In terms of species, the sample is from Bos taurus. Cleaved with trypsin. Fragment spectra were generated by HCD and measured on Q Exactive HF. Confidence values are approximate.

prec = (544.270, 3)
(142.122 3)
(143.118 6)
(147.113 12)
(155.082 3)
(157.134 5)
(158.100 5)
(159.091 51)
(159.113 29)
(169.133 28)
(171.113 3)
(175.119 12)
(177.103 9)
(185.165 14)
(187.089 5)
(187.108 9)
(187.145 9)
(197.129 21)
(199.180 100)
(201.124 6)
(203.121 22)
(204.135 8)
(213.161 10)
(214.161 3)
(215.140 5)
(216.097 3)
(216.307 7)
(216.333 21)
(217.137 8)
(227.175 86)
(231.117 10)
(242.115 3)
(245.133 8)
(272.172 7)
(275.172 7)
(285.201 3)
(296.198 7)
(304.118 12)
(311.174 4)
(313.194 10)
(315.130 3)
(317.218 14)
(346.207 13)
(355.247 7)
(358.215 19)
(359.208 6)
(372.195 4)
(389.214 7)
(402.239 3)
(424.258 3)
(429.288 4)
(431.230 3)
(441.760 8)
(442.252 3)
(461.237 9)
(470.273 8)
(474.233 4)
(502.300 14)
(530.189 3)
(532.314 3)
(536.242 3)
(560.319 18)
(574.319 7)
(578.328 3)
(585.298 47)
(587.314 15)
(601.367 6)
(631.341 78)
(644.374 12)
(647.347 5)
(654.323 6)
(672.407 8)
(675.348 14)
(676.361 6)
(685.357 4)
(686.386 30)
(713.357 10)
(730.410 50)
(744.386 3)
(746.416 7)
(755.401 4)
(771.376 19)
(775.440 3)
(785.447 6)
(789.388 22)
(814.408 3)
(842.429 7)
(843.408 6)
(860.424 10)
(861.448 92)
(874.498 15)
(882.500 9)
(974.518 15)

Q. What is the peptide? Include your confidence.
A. RVVDDWANDGWGLK, 0.98

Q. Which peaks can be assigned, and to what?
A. 147.113 [y1], 159.091 [W immonium], 159.113 [y3++], 317.218 [y3], 355.247 [b3], 470.273 [b4], 536.242 [b9++], 560.319 [y5], 585.298 [b5], 675.348 [y6], 771.376 [b6], 789.388 [y7], 843.408 [y8-NH3], 860.424 [y8]

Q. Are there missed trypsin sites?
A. Number missed: 1, directly after R1.

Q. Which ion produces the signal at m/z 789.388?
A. m/z: 789.388 | Ion: y7 | Description: the last 7 residues (NDGWGLK), charge 1+

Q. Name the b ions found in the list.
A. b3, b4, b5, b6 and b9.

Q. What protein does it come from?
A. Calnexin (CANX, A7Z066), residues 446 to 459.